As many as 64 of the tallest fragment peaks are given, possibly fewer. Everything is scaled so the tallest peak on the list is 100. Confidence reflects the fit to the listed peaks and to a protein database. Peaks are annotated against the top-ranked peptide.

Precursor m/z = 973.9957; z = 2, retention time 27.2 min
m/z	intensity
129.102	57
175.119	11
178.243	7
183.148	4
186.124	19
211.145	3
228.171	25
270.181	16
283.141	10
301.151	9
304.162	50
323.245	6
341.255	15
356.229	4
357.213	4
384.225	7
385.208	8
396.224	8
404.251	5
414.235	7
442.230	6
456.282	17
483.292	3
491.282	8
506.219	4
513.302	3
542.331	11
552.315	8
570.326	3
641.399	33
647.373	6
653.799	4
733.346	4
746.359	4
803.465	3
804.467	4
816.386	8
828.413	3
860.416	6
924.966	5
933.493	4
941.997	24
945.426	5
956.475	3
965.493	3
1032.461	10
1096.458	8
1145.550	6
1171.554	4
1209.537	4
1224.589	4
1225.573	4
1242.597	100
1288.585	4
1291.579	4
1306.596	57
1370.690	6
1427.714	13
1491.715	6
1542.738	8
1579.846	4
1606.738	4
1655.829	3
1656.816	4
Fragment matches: y1 = 175.119; y2 = 304.162; y4 = 506.219; y6 = 733.346; y9 = 1096.458; y10 = 1209.537; y11 = 1306.596; y11^2+ = 653.799; y13 = 1491.715; y13^2+ = 746.359; y14 = 1606.738; y15^2+ = 860.416; b2 = 228.171; b3 = 341.255; b4 = 456.282; b5 = 513.302; b6 = 641.399; y7-CH4SO = 816.386; y8-CH4SO = 945.426; y9-CH4SO = 1032.461; y10-CH4SO = 1145.550; y11-CH4SO = 1242.597; y11-H2O = 1288.585; y12-CH4SO = 1370.690; y13-CH4SO = 1427.714; y14-CH4SO = 1542.738; y15-CH4SO = 1655.829; y15-CH4SO^2+ = 828.413; b2-NH3 = 211.145; b3-H2O = 323.245; prec-CH4SO^2+ = 941.997; internal DGK = 301.151; internal KID = 357.213; internal KIDG = 414.235
First choice: VKIDGKPLSEM[+15.9949]NLSDER, 99%
Mods: oxidation on M11
Elemental formula: C81H139N23O30S
Error: -0.5 ppm
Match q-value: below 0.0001
Order not shown by the fragments: V1-K2, S9-M11, N12-L13, S14-D15

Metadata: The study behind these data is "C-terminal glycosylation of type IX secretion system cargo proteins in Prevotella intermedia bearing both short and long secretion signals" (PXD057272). The sample is from Prevotella intermedia ATCC 25611 = DSM 20706. Sample conditions: strain: ATCC 25611; medium: brain-heart infusion and tryptic soy broth with hemin, vitamin K and cysteine; time: 24 h growth. The sample was digested using trypsin. The data come from Orbitrap Fusion Lumos.